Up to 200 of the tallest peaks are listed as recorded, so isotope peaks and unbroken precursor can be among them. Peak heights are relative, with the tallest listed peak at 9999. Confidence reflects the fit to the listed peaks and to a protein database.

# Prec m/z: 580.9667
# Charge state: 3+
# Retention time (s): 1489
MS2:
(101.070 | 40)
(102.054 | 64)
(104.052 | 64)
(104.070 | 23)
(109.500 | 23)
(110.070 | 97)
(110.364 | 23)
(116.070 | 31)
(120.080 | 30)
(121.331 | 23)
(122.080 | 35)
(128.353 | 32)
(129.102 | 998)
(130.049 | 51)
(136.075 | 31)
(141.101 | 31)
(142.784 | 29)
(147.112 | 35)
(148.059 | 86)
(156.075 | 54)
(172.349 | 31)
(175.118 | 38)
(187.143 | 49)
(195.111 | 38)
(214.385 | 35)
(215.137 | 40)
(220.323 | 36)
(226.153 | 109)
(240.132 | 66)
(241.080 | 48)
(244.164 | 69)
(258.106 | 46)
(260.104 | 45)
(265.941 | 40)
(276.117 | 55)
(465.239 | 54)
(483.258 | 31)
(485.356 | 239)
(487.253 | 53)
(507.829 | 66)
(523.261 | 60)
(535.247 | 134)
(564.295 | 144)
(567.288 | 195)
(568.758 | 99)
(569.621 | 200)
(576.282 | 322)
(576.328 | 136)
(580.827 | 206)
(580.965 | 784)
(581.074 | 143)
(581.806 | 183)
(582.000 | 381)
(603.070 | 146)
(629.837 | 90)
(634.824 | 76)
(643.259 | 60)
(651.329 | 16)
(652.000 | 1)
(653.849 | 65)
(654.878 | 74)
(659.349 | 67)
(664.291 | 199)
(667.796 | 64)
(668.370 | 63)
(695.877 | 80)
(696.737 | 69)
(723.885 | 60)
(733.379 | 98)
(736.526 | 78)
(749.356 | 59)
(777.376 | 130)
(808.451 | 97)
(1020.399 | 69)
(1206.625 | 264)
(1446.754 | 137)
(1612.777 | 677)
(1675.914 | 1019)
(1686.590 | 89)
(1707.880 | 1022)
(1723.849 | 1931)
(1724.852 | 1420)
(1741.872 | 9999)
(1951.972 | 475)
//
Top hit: KGKYKEETIEKMQE
Estimated confidence: probable
Mods: none
Chemical formula: C75H125N19O26S
Calculated monoisotopic mass: 1739.8764 Da
Error: +1.1 ppm
Explained intensity: 12%
Bond coverage: 7 of 13
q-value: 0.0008
Observed mass: 1739.878 Da
Annotation: imm Q 101.070; imm E 102.054; imm M 104.052; y1-18 130.049; imm Y 136.075; y1 148.059; y2-18 258.106; y2 276.117; y4 535.247; y9^2 568.758; parent^3 580.965; b11-17^2 659.349; y5 664.291; b12^2 733.379; y6 777.376; b10 1206.625; y13 1612.777

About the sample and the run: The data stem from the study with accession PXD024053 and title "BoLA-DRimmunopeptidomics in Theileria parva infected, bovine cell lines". Source organism: Bos taurus. The analysis was done without digesting the sample with a protease.